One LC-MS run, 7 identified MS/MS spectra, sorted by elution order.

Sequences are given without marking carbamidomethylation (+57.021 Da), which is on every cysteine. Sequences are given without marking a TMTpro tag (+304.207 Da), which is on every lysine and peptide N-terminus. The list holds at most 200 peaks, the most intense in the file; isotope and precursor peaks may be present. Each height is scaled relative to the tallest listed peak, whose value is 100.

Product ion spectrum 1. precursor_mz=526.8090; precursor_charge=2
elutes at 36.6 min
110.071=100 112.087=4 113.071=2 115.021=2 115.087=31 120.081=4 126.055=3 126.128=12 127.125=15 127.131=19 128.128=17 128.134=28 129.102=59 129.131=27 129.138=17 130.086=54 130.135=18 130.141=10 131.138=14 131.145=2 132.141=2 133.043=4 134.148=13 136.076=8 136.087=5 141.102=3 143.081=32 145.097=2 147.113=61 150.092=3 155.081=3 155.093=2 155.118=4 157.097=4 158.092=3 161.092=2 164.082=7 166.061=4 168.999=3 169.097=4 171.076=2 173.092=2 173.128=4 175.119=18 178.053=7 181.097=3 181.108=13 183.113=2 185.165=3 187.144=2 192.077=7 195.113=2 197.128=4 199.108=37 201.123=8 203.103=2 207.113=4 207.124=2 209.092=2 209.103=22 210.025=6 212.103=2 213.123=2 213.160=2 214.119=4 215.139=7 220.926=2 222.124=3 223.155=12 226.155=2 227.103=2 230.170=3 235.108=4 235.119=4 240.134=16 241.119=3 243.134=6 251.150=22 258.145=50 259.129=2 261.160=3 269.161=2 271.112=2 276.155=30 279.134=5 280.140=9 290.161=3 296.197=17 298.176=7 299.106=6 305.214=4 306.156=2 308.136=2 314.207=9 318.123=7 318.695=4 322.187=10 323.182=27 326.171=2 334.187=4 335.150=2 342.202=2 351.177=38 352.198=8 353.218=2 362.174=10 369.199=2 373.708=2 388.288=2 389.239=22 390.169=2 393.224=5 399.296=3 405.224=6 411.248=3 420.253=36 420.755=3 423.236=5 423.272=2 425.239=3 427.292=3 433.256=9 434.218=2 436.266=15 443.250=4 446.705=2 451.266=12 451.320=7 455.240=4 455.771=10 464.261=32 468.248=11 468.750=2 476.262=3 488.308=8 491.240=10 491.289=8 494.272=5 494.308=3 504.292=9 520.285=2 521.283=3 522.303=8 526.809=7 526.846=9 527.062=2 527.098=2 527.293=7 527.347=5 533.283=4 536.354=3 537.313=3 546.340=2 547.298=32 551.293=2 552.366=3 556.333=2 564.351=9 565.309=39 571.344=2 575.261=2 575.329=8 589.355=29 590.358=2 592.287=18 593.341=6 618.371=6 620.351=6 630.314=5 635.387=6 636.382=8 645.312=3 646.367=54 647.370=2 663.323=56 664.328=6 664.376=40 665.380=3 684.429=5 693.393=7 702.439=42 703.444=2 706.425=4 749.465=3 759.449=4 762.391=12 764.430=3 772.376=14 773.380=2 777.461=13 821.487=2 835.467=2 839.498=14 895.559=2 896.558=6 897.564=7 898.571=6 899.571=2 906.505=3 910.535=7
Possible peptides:
  AGVGAAFR	probable
Peak assignments:
R-NH3 immonium: 112.087
F immonium: 120.081
tag reporter: 126.128
tag reporter: 127.125
tag reporter: 127.131
tag reporter: 128.128
tag reporter: 128.134
tag reporter: 129.131
tag reporter: 129.138
tag reporter: 130.135
tag reporter: 130.141
tag reporter: 131.138
tag reporter: 131.145
tag reporter: 132.141
tag reporter: 134.148
y1-NH3: 158.092
y1: 175.119
whole tag: 305.214
y2: 322.187
y3: 393.224
y4: 464.261
y5: 521.283
parent++: 526.809
y6: 620.351

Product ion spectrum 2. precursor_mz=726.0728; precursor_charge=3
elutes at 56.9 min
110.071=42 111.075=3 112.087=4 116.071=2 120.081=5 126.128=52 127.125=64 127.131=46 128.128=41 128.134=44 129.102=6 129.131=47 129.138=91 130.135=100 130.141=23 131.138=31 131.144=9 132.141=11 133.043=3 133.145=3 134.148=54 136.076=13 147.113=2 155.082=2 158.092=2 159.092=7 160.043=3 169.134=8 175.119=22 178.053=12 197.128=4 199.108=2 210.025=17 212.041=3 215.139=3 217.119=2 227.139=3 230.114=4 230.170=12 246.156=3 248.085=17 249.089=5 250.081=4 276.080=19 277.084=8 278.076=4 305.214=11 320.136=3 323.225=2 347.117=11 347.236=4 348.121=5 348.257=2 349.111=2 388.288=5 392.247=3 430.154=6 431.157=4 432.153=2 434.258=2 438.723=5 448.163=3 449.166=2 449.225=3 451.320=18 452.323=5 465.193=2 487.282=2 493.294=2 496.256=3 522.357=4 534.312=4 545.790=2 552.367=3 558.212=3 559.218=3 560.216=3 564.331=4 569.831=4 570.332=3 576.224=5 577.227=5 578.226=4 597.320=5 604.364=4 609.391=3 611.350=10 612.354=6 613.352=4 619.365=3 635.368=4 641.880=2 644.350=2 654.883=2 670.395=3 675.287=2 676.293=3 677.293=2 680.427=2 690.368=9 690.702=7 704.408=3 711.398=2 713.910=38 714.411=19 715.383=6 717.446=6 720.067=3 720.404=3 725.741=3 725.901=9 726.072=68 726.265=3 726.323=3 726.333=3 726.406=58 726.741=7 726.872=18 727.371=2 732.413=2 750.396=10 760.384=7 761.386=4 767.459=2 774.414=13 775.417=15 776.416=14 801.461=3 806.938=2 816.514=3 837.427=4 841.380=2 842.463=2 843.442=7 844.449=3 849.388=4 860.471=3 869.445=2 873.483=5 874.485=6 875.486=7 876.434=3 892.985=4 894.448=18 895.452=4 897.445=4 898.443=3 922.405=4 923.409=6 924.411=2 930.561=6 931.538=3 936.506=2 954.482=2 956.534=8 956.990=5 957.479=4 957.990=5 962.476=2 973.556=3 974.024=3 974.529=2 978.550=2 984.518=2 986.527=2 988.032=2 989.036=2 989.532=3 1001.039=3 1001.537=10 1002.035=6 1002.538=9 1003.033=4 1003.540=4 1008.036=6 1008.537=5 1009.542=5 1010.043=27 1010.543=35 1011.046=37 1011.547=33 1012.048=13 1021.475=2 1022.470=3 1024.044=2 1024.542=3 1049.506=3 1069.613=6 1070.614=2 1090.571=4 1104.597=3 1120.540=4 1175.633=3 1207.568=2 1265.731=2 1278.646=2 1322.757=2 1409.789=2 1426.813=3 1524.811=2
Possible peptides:
  STAADSGPVLLQAQTTRR	confident
Peak assignments:
R-NH3 immonium: 112.087
tag reporter: 126.128
tag reporter: 127.125
tag reporter: 127.131
tag reporter: 128.128
tag reporter: 128.134
tag reporter: 129.131
tag reporter: 129.138
tag reporter: 130.135
tag reporter: 130.141
tag reporter: 131.138
tag reporter: 131.144
tag reporter: 132.141
tag reporter: 133.145
tag reporter: 134.148
y1-NH3: 158.092
y1: 175.119
whole tag: 305.214
b1: 392.247
y8++: 487.282
b2: 493.294
b3: 564.331
b4: 635.368
y11++: 641.880
y5-NH3: 644.350
y12++: 670.395
y13++: 713.910
y13++ M+1: 714.411
y6-NH3: 715.383
parent-H2O+++: 720.067
parent-H2O+++ M+1: 720.404
parent+++: 726.072
y6: 732.413
b5: 750.396
y15++: 806.938
b6: 837.427
y16++: 842.463
y7-NH3: 843.442
y7-NH3 M+1: 844.449
y7: 860.471
b7-H2O: 876.434
y17++: 892.985
b7: 894.448
b7 M+1: 895.452
y8-NH3: 956.534
y8: 973.556
y9-NH3: 1069.613
y9-NH3 M+1: 1070.614
b9: 1090.571
y11-NH3: 1265.731
y12-NH3: 1322.757
y13-NH3: 1409.789
y13: 1426.813
y14-NH3: 1524.811

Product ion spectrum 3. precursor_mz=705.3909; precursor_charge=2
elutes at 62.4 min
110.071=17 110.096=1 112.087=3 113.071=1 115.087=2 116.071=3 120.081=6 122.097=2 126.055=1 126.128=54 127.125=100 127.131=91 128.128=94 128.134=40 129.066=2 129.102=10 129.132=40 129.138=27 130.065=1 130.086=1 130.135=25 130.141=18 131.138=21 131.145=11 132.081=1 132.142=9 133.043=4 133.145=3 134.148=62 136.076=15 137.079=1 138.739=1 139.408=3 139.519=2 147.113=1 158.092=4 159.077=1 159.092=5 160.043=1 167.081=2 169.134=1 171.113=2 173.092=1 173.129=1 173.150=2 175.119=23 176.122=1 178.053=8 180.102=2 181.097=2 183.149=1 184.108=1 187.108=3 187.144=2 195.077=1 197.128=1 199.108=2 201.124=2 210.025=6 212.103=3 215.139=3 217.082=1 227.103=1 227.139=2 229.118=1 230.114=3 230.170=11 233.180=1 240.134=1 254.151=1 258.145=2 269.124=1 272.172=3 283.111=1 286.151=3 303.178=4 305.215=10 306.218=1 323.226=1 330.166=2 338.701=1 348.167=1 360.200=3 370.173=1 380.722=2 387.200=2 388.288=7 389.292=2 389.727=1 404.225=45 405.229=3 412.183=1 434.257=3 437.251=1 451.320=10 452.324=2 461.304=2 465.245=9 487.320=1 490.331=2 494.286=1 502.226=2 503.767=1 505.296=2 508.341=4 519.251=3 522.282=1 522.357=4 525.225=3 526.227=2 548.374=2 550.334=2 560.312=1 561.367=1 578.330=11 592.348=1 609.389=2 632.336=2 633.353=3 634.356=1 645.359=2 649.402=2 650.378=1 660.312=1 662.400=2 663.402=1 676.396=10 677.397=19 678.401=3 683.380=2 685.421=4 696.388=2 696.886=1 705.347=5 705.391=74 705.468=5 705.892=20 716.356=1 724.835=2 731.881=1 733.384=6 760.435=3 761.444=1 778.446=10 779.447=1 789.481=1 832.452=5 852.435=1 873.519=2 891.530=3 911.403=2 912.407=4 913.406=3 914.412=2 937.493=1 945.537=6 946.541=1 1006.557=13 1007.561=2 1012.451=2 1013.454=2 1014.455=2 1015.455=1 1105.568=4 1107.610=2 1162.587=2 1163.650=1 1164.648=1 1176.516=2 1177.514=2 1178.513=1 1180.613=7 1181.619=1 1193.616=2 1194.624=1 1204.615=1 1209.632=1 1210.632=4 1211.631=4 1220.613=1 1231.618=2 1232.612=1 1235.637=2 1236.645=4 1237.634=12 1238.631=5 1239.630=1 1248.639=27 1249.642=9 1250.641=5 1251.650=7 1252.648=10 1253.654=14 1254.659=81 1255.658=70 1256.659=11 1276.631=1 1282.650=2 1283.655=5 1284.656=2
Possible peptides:
  CLVTLDTQR	confident
Peak assignments:
R-NH3 immonium: 112.087
tag reporter: 126.128
tag reporter: 127.125
tag reporter: 127.131
tag reporter: 128.128
tag reporter: 128.134
tag reporter: 129.132
tag reporter: 129.138
tag reporter: 130.135
tag reporter: 130.141
tag reporter: 131.138
tag reporter: 131.145
tag reporter: 132.142
C(cam) immonium: 133.043
tag reporter: 133.145
tag reporter: 134.148
y1-NH3: 158.092
y1: 175.119
y1 M+1: 176.122
y2-NH3: 286.151
y2: 303.178
whole tag: 305.215
whole tag M+1: 306.218
TLD internal: 330.166
y3-NH3: 387.200
y3: 404.225
y3 M+1: 405.229
a1: 437.251
b1: 465.245
y4-NH3: 502.226
y4: 519.251
a2: 550.334
b2: 578.330
y5: 632.336
a3: 649.402
b3: 677.397
b3 M+1: 678.401
parent-H2O++: 696.388
parent-H2O++ M+1: 696.886
parent++: 705.391
parent++ M+1: 705.892
y6-NH3: 716.356
y6: 733.384
b4-H2O: 760.435
b4-H2O M+1: 761.444
b4: 778.446
b4 M+1: 779.447
y7: 832.452
b5-H2O: 873.519
b5: 891.530
y8: 945.537
y8 M+1: 946.541
b6: 1006.557
b6 M+1: 1007.561
b7: 1107.610

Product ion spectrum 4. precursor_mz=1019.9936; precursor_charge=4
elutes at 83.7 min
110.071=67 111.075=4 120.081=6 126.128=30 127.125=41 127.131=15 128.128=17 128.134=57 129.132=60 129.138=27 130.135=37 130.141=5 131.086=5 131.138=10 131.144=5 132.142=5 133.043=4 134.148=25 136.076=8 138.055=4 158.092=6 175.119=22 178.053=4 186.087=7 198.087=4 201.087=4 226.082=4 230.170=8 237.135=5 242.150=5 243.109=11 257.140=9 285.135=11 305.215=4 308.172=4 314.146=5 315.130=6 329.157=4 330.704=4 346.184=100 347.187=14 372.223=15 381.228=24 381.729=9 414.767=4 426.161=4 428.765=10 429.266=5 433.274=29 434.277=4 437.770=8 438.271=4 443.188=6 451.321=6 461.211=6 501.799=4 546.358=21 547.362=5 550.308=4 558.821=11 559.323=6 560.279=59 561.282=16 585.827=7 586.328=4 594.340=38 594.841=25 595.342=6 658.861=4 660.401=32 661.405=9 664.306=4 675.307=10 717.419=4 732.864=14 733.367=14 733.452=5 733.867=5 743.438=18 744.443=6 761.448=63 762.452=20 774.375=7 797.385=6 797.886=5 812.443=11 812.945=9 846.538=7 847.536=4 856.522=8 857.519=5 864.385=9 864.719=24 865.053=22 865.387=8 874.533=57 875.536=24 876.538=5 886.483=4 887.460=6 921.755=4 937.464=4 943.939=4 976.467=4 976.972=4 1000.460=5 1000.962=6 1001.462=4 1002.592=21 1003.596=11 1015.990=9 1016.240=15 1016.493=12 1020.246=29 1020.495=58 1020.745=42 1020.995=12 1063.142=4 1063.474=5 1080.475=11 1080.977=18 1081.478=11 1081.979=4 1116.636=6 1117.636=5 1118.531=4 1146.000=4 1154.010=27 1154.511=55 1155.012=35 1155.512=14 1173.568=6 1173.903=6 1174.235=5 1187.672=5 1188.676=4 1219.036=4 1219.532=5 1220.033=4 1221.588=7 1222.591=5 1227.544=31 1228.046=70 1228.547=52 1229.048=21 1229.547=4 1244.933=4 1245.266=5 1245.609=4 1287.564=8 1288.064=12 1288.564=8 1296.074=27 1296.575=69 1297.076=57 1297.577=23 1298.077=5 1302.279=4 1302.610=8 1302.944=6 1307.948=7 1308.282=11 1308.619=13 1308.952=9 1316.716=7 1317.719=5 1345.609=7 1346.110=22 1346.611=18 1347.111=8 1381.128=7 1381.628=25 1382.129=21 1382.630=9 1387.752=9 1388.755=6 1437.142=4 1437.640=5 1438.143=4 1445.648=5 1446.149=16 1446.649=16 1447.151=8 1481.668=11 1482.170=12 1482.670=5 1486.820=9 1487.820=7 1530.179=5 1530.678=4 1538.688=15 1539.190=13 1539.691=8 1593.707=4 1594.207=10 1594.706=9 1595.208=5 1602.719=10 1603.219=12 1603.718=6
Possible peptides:
  QLNTIQNAEAVHFFCNYEESRGNYLVDVDGNR	confident
Peak assignments:
H immonium: 110.071
H immonium M+1: 111.075
F immonium: 120.081
tag reporter: 126.128
tag reporter: 127.125
tag reporter: 127.131
tag reporter: 128.128
tag reporter: 128.134
tag reporter: 129.132
tag reporter: 129.138
tag reporter: 130.135
tag reporter: 130.141
tag reporter: 131.138
tag reporter: 131.144
tag reporter: 132.142
C(cam) immonium: 133.043
tag reporter: 134.148
Y immonium: 136.076
y1-NH3: 158.092
y1: 175.119
NA internal: 186.087
AE internal: 201.087
VH internal: 237.135
IQ internal: 242.150
QN internal: 243.109
HF-CO internal: 257.140
HF internal: 285.135
whole tag: 305.215
AVH internal: 308.172
QNA internal: 314.146
NAE internal: 315.130
y3-NH3: 329.157
y3: 346.184
y3 M+1: 347.187
b1: 433.274
b1 M+1: 434.277
QNAE internal: 443.188
y4: 461.211
b2: 546.358
b2 M+1: 547.362
y5: 560.279
y5 M+1: 561.282
b3: 660.401
b3 M+1: 661.405
y6: 675.307
y13++: 732.864
y13++ M+1: 733.367
a4: 733.452
y13++ M+2: 733.867
b4-H2O: 743.438
b4-H2O M+1: 744.443
b4: 761.448
b4 M+1: 762.452
y7: 774.375
y14++: 797.385
y14++ M+1: 797.886
b12++: 812.443
b12++ M+1: 812.945
a5: 846.538
a5 M+1: 847.536
b5-H2O: 856.522
b5-H2O M+1: 857.519
y21+++: 864.385
y21+++ M+1: 864.719
y21+++ M+2: 865.053
y21+++ M+3: 865.387
b5: 874.533
b5 M+1: 875.536
b5 M+2: 876.538
y8: 887.460
y17++: 1000.460
y17++ M+1: 1000.962
y17++ M+2: 1001.462
b6: 1002.592
b6 M+1: 1003.596
y18++: 1080.475
y18++ M+1: 1080.977
y18++ M+2: 1081.478
y18++ M+3: 1081.979
b7: 1116.636
b7 M+1: 1117.636
y19++: 1154.010
y19++ M+1: 1154.511
y19++ M+2: 1155.012
y19++ M+3: 1155.512
b8: 1187.672
b8 M+1: 1188.676
y20-NH3++: 1219.036
y20-NH3++ M+1: 1219.532
y20-NH3++ M+2: 1220.033
y11: 1221.588
y11 M+1: 1222.591
y20++: 1227.544
y20++ M+1: 1228.046
y20++ M+2: 1228.547
y20++ M+3: 1229.048
y21-NH3++: 1287.564
y21-NH3++ M+1: 1288.064
y21-NH3++ M+2: 1288.564
y21++: 1296.074
y21++ M+1: 1296.575
y21++ M+2: 1297.076
y21++ M+3: 1297.577
b9: 1316.716
b9 M+1: 1317.719
y22++: 1345.609
y23++: 1381.128
b10: 1387.752
b10 M+1: 1388.755
y24-NH3++: 1437.142
y24-NH3++ M+1: 1437.640
y24-NH3++ M+2: 1438.143
y24++: 1445.648
y24++ M+1: 1446.149
y24++ M+2: 1446.649
y24++ M+3: 1447.151
b11: 1486.820
b11 M+1: 1487.820
y27-NH3++: 1593.707
y27-NH3++ M+1: 1594.207
y27-NH3++ M+2: 1594.706
y27-NH3++ M+3: 1595.208

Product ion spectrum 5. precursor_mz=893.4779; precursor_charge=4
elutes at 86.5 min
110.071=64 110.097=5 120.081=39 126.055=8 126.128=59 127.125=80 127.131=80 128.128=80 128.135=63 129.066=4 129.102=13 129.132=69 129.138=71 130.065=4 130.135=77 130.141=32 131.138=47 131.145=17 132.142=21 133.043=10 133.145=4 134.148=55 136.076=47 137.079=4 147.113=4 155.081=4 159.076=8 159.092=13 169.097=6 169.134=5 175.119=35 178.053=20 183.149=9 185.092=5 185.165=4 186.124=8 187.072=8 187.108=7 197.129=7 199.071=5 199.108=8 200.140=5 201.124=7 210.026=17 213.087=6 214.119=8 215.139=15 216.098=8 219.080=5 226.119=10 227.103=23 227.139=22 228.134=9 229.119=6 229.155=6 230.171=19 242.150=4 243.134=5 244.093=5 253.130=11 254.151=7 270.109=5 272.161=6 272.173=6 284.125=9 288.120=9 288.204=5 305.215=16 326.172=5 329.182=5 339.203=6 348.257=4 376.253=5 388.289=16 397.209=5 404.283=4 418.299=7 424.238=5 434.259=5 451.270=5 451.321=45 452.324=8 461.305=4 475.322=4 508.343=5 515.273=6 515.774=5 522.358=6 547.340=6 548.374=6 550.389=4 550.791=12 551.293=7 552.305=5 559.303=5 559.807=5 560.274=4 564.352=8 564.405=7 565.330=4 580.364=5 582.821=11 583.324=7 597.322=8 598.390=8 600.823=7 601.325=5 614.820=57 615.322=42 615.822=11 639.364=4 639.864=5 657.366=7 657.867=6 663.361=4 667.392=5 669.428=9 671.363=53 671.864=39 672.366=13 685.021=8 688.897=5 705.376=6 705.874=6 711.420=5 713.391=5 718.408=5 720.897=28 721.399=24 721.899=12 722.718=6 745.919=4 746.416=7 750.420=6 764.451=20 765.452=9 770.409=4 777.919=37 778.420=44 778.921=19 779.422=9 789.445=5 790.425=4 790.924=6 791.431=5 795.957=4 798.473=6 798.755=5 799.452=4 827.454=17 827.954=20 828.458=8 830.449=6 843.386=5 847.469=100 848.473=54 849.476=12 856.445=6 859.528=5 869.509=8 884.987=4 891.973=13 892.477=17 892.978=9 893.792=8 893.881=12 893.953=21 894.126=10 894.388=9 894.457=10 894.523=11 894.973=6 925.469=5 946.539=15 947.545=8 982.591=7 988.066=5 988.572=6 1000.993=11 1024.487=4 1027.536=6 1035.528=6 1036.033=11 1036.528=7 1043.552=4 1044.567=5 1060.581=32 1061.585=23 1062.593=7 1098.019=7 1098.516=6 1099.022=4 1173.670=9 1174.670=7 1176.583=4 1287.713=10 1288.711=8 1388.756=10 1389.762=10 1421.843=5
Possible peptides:
  IM[Oxidation]PHTEAQIVNVETGELTNLNVPGELYIR	confident
Peak assignments:
H immonium: 110.071
tag reporter: 126.128
tag reporter: 127.125
tag reporter: 127.131
tag reporter: 128.128
tag reporter: 128.135
tag reporter: 129.132
tag reporter: 129.138
tag reporter: 130.135
tag reporter: 130.141
tag reporter: 131.138
tag reporter: 131.145
tag reporter: 132.142
tag reporter: 133.145
tag reporter: 134.148
Y immonium: 136.076
Y immonium M+1: 137.079
PG internal: 155.081
TG internal: 159.076
VP-CO internal: 169.134
y1: 175.119
VN-CO internal: 186.124
GE internal: 187.072
VP internal: 197.129
NL-CO internal: 200.140
VE-CO internal: 201.124
VN internal: 214.119
LT internal: 215.139
TN internal: 216.098
NL internal: 228.134
VE internal: 229.119
QI internal: 242.150
EL internal: 243.134
VPG internal: 254.151
ETG-H2O internal: 270.109
PGE internal: 284.125
ETG internal: 288.120
y2: 288.204
whole tag: 305.215
LTN internal: 329.182
PGEL internal: 397.209
b1: 418.299
y7++: 424.238
y3: 451.270
b6++: 515.273
b6++ M+1: 515.774
b7++: 550.791
b7++ M+1: 551.293
PGELY internal: 560.274
y4: 564.352
b2: 565.330
b3-CH4SO: 598.390
b8++: 614.820
b8++ M+1: 615.322
b8++ M+2: 615.822
b9++: 671.363
b9++ M+1: 671.864
b9++ M+2: 672.366
b10++: 720.897
b10++ M+1: 721.399
b10++ M+2: 721.899
y6: 750.420
b11++: 777.919
b11++ M+1: 778.420
b11++ M+2: 778.921
b11++ M+3: 779.422
b4: 799.452
b12++: 827.454
b12++ M+1: 827.954
b12++ M+2: 828.458
y7-NH3: 830.449
y7: 847.469
y7 M+1: 848.473
y7 M+2: 849.476
y8: 946.539
y8 M+1: 947.545
b16++: 1035.528
b16++ M+1: 1036.033
b16++ M+2: 1036.528
y9-NH3: 1043.552
y9: 1060.581
y9 M+1: 1061.585
y9 M+2: 1062.593
y10: 1173.670
y10 M+1: 1174.670
y11: 1287.713
y11 M+1: 1288.711
y12: 1388.756
y12 M+1: 1389.762

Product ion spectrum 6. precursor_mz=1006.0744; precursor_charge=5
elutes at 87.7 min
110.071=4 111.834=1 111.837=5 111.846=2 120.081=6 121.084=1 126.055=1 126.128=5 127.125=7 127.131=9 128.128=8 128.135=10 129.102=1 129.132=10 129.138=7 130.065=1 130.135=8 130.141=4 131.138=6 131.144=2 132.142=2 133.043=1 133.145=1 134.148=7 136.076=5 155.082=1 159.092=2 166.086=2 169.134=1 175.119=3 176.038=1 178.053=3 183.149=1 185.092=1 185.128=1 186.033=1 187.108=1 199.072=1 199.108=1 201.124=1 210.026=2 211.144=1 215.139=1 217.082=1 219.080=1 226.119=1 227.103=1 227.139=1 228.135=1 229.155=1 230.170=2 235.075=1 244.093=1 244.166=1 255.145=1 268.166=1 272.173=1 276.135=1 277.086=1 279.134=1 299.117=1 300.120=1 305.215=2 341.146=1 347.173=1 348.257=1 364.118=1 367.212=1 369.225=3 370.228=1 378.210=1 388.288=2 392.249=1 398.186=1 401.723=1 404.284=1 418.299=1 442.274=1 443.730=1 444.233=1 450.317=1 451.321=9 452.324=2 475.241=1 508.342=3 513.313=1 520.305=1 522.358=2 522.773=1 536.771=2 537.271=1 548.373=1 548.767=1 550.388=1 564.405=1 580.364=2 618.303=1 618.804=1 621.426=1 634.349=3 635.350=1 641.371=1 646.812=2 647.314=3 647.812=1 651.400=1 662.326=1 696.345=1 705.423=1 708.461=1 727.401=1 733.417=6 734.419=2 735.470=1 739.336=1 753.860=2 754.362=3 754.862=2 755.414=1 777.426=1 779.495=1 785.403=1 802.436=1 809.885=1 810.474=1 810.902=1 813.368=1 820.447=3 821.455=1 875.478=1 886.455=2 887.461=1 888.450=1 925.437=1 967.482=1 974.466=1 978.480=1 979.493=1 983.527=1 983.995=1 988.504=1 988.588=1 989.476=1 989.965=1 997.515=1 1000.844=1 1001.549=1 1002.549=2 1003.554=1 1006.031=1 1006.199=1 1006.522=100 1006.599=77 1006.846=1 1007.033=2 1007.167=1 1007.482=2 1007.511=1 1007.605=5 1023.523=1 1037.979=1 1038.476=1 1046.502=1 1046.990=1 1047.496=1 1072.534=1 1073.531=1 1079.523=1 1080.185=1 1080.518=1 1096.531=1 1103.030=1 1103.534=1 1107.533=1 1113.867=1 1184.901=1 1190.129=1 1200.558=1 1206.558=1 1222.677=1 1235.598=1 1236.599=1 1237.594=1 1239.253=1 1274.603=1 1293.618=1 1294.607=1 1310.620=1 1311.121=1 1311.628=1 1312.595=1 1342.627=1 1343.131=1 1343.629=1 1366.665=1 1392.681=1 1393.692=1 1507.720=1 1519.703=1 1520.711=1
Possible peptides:
  SQNVSM[Oxidation]ESEVYDTPENIVHGSGSQLFDHVAECLGDFM[Oxidation]EK	probable
Peak assignments:
H immonium: 110.071
F immonium: 120.081
F immonium M+1: 121.084
tag reporter: 126.128
tag reporter: 127.125
tag reporter: 127.131
tag reporter: 128.128
tag reporter: 128.135
tag reporter: 129.132
tag reporter: 129.138
tag reporter: 130.135
tag reporter: 130.141
tag reporter: 131.138
tag reporter: 131.144
tag reporter: 132.142
C(cam) immonium: 133.043
tag reporter: 133.145
tag reporter: 134.148
Y immonium: 136.076
whole tag: 305.215
PEN internal: 341.146
SM[Oxidation]E internal: 364.118
b1: 392.249
y1: 451.321
y1 M+1: 452.324
b2: 520.305
y2: 580.364
b3: 634.349
b3 M+1: 635.350
a4: 705.423
y3: 727.401
b4: 733.417
b4 M+1: 734.419
b5-H2O: 802.436
y11++: 809.885
y4-CH4SO: 810.474
b5: 820.447
b5 M+1: 821.455
b6: 967.482
y26+++: 1079.523
b7: 1096.531
b9-H2O: 1294.607
y21-CH4SO++: 1310.620
y21-CH4SO++ M+1: 1311.121
y21-CH4SO++ M+2: 1311.628
b9: 1312.595
y21++: 1342.627
y21++ M+1: 1343.131
y21++ M+2: 1343.629
y10: 1519.703
y10 M+1: 1520.711

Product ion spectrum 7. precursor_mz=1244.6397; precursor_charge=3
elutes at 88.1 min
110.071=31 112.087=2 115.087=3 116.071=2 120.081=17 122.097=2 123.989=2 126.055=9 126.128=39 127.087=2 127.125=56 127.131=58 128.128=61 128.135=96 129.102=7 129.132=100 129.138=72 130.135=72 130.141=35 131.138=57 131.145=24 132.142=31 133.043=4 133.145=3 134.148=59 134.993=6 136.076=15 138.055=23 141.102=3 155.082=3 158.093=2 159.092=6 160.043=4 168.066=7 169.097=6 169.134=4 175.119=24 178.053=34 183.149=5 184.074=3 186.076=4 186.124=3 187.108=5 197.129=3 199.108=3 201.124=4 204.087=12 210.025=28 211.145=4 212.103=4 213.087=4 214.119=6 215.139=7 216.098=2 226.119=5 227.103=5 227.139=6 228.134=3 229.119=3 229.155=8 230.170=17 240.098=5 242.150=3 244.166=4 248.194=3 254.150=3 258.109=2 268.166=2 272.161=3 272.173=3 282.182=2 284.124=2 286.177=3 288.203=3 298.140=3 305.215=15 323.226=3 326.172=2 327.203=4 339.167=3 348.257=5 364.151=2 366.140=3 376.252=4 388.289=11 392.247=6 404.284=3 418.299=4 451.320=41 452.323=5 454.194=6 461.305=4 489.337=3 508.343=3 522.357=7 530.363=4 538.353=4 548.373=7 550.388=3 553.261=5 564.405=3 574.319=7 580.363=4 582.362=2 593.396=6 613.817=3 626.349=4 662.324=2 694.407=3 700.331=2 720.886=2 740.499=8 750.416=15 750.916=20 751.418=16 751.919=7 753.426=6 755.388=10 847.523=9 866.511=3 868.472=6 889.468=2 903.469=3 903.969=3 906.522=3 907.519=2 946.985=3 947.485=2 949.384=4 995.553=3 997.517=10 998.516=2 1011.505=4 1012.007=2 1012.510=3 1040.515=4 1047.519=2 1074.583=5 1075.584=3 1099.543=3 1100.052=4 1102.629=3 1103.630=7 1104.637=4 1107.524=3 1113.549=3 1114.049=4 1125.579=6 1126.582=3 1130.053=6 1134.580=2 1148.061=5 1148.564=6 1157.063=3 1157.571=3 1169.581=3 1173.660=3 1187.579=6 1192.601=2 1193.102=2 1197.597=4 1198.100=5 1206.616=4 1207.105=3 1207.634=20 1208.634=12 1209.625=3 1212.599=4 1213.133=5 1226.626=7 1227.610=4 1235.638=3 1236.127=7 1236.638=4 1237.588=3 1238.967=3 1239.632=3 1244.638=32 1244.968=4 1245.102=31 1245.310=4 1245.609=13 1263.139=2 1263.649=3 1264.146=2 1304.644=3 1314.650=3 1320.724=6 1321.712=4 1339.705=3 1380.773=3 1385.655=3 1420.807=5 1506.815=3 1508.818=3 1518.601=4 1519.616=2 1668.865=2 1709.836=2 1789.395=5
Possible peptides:
  SYAEIEQTITLDHSEGFSVLPDELCAAK	confident
Peak assignments:
H immonium: 110.071
F immonium: 120.081
tag reporter: 126.128
tag reporter: 127.125
tag reporter: 127.131
tag reporter: 128.128
tag reporter: 128.135
tag reporter: 129.132
tag reporter: 129.138
tag reporter: 130.135
tag reporter: 130.141
tag reporter: 131.138
tag reporter: 131.145
tag reporter: 132.142
C(cam) immonium: 133.043
tag reporter: 133.145
tag reporter: 134.148
Y immonium: 136.076
whole tag: 305.215
LPD internal: 326.172
YAE internal: 364.151
b1: 392.247
y1: 451.320
y1 M+1: 452.323
y2: 522.357
y3: 593.396
b3: 626.349
y4: 753.426
b4: 755.388
y5: 866.511
b5: 868.472
b13++: 903.469
b13++ M+1: 903.969
b14++: 946.985
b14++ M+1: 947.485
y6: 995.553
b6: 997.517
b6 M+1: 998.516
b15++: 1011.505
b15++ M+1: 1012.007
b15++ M+2: 1012.510
b17++: 1113.549
b17++ M+1: 1114.049
b7: 1125.579
b7 M+1: 1126.582
b18-H2O++: 1148.061
b18-H2O++ M+1: 1148.564
b18++: 1157.063
b18++ M+1: 1157.571
b19-H2O++: 1197.597
b19-H2O++ M+1: 1198.100
y8: 1207.634
y8 M+1: 1208.634
b8: 1226.626
parent-NH3+++: 1238.967
parent+++: 1244.638
parent+++ M+1: 1244.968
parent+++ M+2: 1245.310
b20++: 1263.139
b20++ M+1: 1263.649
b20++ M+2: 1264.146
y9: 1320.724
b9: 1339.705
y11: 1506.815
b12: 1668.865

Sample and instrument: Species listed for the study: Acyrthosiphon pisum and Mus musculus. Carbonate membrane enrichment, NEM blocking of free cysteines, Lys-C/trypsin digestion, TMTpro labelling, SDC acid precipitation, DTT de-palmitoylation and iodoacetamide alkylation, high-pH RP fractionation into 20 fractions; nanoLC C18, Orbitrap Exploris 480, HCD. Proteins were proteolysed with trypsin. The technique used to fragment the peptides was HCD.